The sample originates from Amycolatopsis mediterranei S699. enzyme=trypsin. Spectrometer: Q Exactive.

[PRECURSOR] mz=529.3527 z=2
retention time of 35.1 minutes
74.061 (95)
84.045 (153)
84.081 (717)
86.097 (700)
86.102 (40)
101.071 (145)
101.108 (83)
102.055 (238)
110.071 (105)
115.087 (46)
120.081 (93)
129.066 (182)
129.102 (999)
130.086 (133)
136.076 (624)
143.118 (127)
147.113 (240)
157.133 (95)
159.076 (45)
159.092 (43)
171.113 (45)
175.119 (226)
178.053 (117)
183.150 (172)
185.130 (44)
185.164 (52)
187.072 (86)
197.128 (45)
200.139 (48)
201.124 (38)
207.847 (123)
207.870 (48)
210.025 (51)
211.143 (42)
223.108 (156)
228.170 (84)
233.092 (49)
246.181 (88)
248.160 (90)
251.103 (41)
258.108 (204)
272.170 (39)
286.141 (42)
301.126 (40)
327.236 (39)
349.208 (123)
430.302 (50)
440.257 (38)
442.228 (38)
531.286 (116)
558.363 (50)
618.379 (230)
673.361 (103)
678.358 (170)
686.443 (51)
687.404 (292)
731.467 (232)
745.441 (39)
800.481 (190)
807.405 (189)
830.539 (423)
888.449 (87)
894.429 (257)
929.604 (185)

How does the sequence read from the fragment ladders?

The precursor's neutral mass is 1056.691 Da, given m/z 529.3527 and charge 2+.

In the y series, reading runs from the C-terminus and begins at water plus a proton (19.018):
y1 147.113: +128.095 = K
y2 248.160: +101.047 = T
y3 349.208: +101.048 = T
y(n) 618.379: +269.171 = a gap that could be L/I + R
y(n) 731.467: +113.088 = L/I
y(n) 830.539: +99.072 = V
y(n) 929.604: +99.065 = V
Gap between the last y ion and the whole peptide (MH+): 128.09 = K

Take a proton (1.007) as the start and read the b series from the N-terminus:
b2 228.170: +227.163 = a gap that could be K + V
b3 327.236: +99.066 = V

That gives KVVL{269.171}TTK; these steps do not settle the rest. Any L could be I.

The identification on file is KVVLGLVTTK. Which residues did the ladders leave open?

- GLV: calculated 269.174, observed 269.171
Its calculated mass is 1056.691 Da, and the precursor gives 1056.691.

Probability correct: 0.99
Peak assignments: 147.113 is y1 | 248.160 is y2 | 349.208 is y3 | 618.379 is y6 | 731.467 is y7 | 830.539 is y8 | 929.604 is y9 | 228.170 is b2 | 327.236 is b3 | 129.102 is y1-H2O | 130.086 is y1-NH3 | 211.143 is b2-NH3 | 101.108 is a1 | 74.061 is imm T | 84.081 is imm K-NH3 | 86.097 is imm L/I